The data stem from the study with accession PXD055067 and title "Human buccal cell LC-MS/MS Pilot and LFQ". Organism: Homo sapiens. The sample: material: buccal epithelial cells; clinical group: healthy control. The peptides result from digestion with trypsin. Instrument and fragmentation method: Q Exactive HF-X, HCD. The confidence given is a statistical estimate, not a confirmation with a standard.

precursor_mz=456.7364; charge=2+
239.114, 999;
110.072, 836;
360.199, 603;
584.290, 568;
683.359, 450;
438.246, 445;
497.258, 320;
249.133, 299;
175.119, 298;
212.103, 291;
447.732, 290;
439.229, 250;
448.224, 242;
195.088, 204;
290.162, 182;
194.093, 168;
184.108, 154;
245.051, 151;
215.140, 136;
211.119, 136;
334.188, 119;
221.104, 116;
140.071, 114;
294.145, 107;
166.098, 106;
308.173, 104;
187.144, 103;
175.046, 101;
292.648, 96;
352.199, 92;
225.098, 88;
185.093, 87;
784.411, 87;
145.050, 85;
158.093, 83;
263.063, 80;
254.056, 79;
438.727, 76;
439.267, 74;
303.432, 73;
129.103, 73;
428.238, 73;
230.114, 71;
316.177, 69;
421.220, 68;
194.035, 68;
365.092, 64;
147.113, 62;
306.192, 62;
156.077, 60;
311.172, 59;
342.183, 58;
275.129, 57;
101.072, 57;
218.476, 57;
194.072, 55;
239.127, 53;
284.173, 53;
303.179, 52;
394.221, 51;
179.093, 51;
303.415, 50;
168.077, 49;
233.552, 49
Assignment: QTVSHGGAR (99%)
Mods: none
Molecular formula: C36H61N15O13
Mass error: +1.0 ppm
Matched intensity: 49%
Backbone bonds with an ion: 7 of 8
Peaks accounted for:
239.114, 999 ?;
110.072, 836 imm. H;
360.199, 603 y4;
584.290, 568 y6;
683.359, 450 y7;
438.246, 445 ?;
497.258, 320 y5;
249.133, 299 y5^2+;
175.119, 298 y1;
212.103, 291 b2-H2O;
447.732, 290 p-H2O^2+;
439.229, 250 ?;
448.224, 242 p-NH3^2+;
195.088, 204 internal HG;
290.162, 182 ?;
194.093, 168 ?;
184.108, 154 ?;
245.051, 151 ?;
215.140, 136 ?;
211.119, 136 ?;
334.188, 119 ?;
221.104, 116 ?;
140.071, 114 ?;
294.145, 107 ?;
166.098, 106 ?;
308.173, 104 ?;
187.144, 103 ?;
175.046, 101 ?;
292.648, 96 y6^2+;
352.199, 92 ?;
225.098, 88 internal SH;
185.093, 87 ?;
784.411, 87 y8;
145.050, 85 ?;
158.093, 83 y1-NH3;
263.063, 80 ?;
254.056, 79 ?;
438.727, 76 ?;
439.267, 74 ?;
303.432, 73 ?;
129.103, 73 ?;
428.238, 73 ?;
230.114, 71 b2;
316.177, 69 ?;
421.220, 68 ?;
194.035, 68 ?;
365.092, 64 ?;
147.113, 62 ?;
306.192, 62 ?;
156.077, 60 ?;
311.172, 59 b3-H2O;
342.183, 58 y7^2+;
275.129, 57 ?;
101.072, 57 a1;
218.476, 57 ?;
194.072, 55 ?;
239.127, 53 ?;
284.173, 53 ?;
303.179, 52 y3;
394.221, 51 ?;
179.093, 51 ?;
303.415, 50 ?;
168.077, 49 ?;
233.552, 49 ?